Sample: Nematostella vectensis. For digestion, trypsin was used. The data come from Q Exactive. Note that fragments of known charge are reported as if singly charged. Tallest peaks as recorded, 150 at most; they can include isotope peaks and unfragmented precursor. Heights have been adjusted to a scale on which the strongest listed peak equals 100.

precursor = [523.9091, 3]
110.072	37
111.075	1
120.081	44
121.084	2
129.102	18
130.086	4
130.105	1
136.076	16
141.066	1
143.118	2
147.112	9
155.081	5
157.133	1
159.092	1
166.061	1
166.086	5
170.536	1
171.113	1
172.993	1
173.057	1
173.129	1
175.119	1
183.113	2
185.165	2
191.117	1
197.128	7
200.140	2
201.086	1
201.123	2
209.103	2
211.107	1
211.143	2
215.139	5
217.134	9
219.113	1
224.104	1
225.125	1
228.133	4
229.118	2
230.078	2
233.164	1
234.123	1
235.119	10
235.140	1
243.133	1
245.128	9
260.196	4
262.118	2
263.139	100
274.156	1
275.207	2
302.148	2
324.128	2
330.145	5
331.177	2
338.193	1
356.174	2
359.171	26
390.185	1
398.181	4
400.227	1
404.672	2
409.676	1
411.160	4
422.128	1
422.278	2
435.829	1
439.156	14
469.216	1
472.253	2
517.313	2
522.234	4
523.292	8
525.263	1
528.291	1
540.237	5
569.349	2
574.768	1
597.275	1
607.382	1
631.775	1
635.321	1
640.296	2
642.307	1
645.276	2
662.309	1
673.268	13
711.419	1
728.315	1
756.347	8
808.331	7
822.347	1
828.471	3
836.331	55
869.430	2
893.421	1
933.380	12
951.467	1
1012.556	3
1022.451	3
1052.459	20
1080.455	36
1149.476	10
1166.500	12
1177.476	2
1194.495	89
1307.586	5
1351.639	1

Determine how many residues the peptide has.
13 residues.

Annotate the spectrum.
110.072: imm(H), 111.075: imm(H) 13C, 120.081: imm(F), 121.084: imm(F) 13C, 136.076: imm(Y), 166.086: y1, 173.057: b2, 200.140: int. NI-CO, 211.143: int. IP, 228.133: int. NI, 234.123: int. FN-CO, 235.119: int. HP, 245.128: y2-H2O, 262.118: int. FN, 263.139: y2, 324.128: int. GEH, 359.171: int. PFN, 398.181: int. PHY, 411.160: a4, 439.156: b4, 472.253: y4-H2O, 522.234: int. YPFN, 642.307: int. PHYPF, 645.276: a6, 673.268: b6, 756.347: int. PHYPFN, 808.331: a7, 836.331: b7, 933.380: b8, 1052.459: a9, 1080.455: b9, 1166.500: a10, 1177.476: b10-NH3, 1194.495: b10, 1307.586: b11

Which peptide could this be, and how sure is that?
DGEHPHYPFNIPF, 0.99